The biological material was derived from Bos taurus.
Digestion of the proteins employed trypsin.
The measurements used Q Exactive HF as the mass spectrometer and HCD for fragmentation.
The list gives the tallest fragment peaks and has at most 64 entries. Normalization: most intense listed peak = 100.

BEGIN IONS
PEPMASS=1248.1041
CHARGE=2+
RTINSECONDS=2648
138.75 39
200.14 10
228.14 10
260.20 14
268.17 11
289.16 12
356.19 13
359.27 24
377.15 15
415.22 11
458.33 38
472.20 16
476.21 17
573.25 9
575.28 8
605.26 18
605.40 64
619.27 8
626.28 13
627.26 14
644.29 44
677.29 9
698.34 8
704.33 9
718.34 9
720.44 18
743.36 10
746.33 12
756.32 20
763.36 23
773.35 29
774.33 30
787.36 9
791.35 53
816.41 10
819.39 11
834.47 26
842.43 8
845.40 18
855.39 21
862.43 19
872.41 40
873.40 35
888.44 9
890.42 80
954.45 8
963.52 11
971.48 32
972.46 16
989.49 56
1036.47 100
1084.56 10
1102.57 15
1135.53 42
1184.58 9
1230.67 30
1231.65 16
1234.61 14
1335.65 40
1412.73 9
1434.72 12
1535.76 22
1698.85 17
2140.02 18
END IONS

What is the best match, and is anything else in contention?
NLQPDTQYTVTVVPVYSEGDGGR
Certainty: very high, 99%

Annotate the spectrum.
200.14 -> a2, 228.14 -> b2, 289.16 -> y3, 356.19 -> b3, 605.26 -> PDTQY internal, 677.29 -> y7, 1036.47 -> y10, 1135.53 -> y11, 1234.61 -> y12, 1335.65 -> y13, 1434.72 -> y14, 1535.76 -> y15, 2140.02 -> y20